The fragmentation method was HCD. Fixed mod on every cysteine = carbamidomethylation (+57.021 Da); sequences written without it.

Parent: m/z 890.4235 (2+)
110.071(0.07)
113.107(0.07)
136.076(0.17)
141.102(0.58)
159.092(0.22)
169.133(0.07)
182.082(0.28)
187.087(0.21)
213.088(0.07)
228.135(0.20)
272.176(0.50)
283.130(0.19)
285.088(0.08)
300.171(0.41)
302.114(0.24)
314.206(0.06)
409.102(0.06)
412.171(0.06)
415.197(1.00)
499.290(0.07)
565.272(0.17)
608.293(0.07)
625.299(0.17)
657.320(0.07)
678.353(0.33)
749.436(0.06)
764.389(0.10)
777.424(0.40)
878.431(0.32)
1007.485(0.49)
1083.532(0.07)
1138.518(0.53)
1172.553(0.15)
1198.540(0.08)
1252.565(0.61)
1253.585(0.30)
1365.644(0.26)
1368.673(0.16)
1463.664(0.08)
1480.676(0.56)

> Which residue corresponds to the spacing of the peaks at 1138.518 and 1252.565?
Observed difference: 114.047. Matching residue: asparagine (N). Residue mass: 114.043.

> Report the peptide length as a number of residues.
Residue count: 14.

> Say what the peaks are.
immonium Y (136.076) | immonium W (159.092) | y1 (182.082) | LN internal (228.135) | a2 (272.176) | y2 (283.130) | b2 (300.171) | WD internal (302.114) | y3 (412.171) | b3 (415.197) | y5 (608.293) | b5-NH3 (625.299) | y6 (764.389) | y7 (878.431) | y8 (1007.485) | y9 (1138.518) | b9 (1172.553) | y10 (1252.565) | y11 (1365.644) | b11 (1368.673) | y12-NH3 (1463.664) | y12 (1480.676)

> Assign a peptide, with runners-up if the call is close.
1. IWDLNMENRPVETY (very high)

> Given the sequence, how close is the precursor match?
That is an error of +1.5 ppm, since the calculated m/z is 890.4222.

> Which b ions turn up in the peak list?
b2, b3, b9 and b11.